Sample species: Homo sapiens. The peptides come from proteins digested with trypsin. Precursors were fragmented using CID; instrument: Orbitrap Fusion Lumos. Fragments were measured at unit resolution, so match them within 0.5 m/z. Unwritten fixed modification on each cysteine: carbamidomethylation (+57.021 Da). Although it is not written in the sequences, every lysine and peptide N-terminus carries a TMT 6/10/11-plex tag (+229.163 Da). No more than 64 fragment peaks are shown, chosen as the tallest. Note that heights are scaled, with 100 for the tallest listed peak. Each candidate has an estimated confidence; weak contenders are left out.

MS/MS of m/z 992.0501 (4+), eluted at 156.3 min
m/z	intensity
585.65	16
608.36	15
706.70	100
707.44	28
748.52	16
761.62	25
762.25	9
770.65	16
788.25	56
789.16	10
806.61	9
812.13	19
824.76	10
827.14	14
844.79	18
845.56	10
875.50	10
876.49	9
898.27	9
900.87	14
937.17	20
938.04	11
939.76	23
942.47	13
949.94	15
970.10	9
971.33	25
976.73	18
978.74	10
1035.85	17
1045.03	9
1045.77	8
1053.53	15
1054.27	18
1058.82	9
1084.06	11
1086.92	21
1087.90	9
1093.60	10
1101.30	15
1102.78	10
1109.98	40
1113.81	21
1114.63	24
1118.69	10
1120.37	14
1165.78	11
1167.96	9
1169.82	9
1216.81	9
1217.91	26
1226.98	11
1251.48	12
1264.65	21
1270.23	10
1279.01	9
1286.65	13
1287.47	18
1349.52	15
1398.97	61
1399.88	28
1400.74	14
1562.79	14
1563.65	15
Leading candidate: YILEQFLQQELLINITEHELVPEHVVMTK [99%]
Modified residues: only the fixed ones; Calculated monoisotopic mass: 3964.1789 Da; Backbone bonds with an ion: 10 of 28; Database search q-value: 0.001; Stretches of unproven order: Y1-E4, Q5-Q8, E10-L12, I13-I15, T16-L20, P22-H24, M27-K29
Fragment matches:
608.36 y3
707.44 y4
806.61 y5
1169.82 y8
939.76 y14 2+
1109.98 y17 2+
1287.47 y20 2+
748.52 b4
1264.65 b8
1349.52 b20 2+
1398.97 b21 2+
1118.69 b7-H2O